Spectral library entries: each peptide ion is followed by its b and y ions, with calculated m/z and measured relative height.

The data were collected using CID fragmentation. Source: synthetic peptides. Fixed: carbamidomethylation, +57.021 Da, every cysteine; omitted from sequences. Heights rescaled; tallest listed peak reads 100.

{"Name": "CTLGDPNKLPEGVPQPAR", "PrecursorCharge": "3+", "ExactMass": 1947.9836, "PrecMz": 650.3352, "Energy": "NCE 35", "mz": [236.1373, 246.1561, 262.0856, 284.6637, 334.1979, 343.2088, 375.1697, 427.2299, 432.1911, 443.7080, 471.2674, 475.7563, 500.2500, 532.2984, 547.2181, 568.3202, 596.3458, 613.2977, 641.8085, 644.2708, 667.3886, 691.3427, 701.8937, 724.4100, 758.3138, 759.4072, 787.9179, 803.8983, 844.4600, 852.4247, 853.4526, 886.4088, 894.9838, 950.5054, 999.4928, 1063.5895, 1096.5455, 1191.6844, 1225.5881, 1282.6096, 1381.6780], "h": [1, 1, 4, 14, 2, 6, 5, 2, 3, 4, 1, 56, 23, 5, 11, 100, 5, 13, 31, 7, 5, 82, 27, 12, 8, 6, 16, 2, 18, 5, 8, 9, 1, 32, 35, 1, 1, 1, 1, 1, 6], "ann": ["y4++", "y2+", "b2+", "y5++", "y6++", "y3+", "b3+", "y8++", "b4+", "b8++", "y4+", "y9++", "b9++", "y10++", "b5+", "y5+", "y11++", "b11++", "b12++", "b6+", "y6+", "b13++", "y13++", "y7+", "b7+", "y14++", "y15++", "b15++", "y16++", "b16++", "y8+", "b8+", "y17++", "y9+", "b9+", "y10+", "b10+", "y11+", "b11+", "b12+", "b13+"]}

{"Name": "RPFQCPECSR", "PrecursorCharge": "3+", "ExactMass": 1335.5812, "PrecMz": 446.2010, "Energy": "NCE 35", "mz": [131.5791, 175.1190, 201.1184, 211.5945, 254.1611, 262.1510, 265.1477, 276.1158, 324.6421, 345.1630, 393.6894, 401.2296, 404.6575, 422.1816, 458.2107, 468.6867, 529.2881, 538.2260, 542.2209, 551.2242, 581.7421, 590.7473, 648.2770, 689.3188, 786.3716, 808.3076, 915.4141, 936.3662], "h": [1, 2, 1, 1, 47, 2, 12, 7, 69, 100, 5, 6, 22, 15, 11, 4, 18, 6, 61, 5, 2, 1, 84, 25, 1, 10, 1, 1], "ann": ["y2++", "y1+", "b3++", "y3++", "b2+", "y2+", "b4++", "y4++", "y5++", "b5++", "b6++", "b3+", "y6++", "y3+", "b7++", "y7++", "b4+", "b8++", "y8++", "y4+", "b9++", "y9++", "y5+", "b5+", "b6+", "y6+", "b7+", "y7+"]}

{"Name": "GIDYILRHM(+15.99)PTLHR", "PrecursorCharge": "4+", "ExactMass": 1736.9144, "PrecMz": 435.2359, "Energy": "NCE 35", "mz": [142.4255, 156.5926, 171.1128, 175.1190, 176.1080, 208.4590, 213.1346, 257.4708, 286.1397, 303.1571, 312.1779, 312.1848, 323.5153, 355.1908, 372.5271, 385.7025, 392.8855, 416.2398, 425.2619, 430.5802, 438.5605, 449.2031, 454.2320, 476.2552, 484.9346, 521.9415, 526.3096, 532.2825, 558.2869, 560.9716, 562.2871, 588.8246, 606.8134, 623.3624, 645.3666, 657.3372, 675.3712, 713.8792, 726.8983, 770.3978, 782.4086, 784.4117, 831.4723, 907.4567], "h": [1, 1, 61, 3, 1, 1, 4, 1, 11, 1, 8, 8, 1, 6, 1, 9, 18, 24, 5, 1, 1, 1, 9, 1, 100, 2, 5, 11, 2, 4, 4, 17, 1, 13, 14, 2, 1, 2, 1, 1, 1, 1, 1, 1], "ann": ["y3+++", "y2++", "b2+", "y1+", "y4+++", "y5+++", "y3++", "y6+++", "b3+", "y7+++", "y2+", "y5++", "b8+++", "y8+++", "b9+++", "y6++", "y9+++", "b7++", "y3+", "y10+++", "b11+++", "b4+", "y7++", "b12+++", "y11+++", "b13+++", "y4+", "y8++", "b9++", "y13+++", "b5+", "y9++", "b10++", "y5+", "y10++", "b11++", "b6+", "b12++", "y11++", "y6+", "b13++", "y12++", "b7+", "y7+"]}

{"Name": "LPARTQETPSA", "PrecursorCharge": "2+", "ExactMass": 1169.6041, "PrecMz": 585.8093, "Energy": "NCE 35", "mz": [177.0870, 211.1441, 274.1397, 375.1874, 398.7192, 438.2823, 449.2431, 497.7694, 504.2300, 529.2673, 539.3300, 541.2855, 667.3886, 796.4312, 897.4789, 960.4745, 1057.5272], "h": [2, 1, 51, 11, 1, 2, 5, 13, 2, 24, 1, 35, 3, 14, 100, 6, 2], "ann": ["y2+", "b2+", "y3+", "y4+", "b7++", "b4+", "b8++", "b9++", "y5+", "y10++", "b5+", "b10++", "b6+", "b7+", "b8+", "y9+", "y10+"]}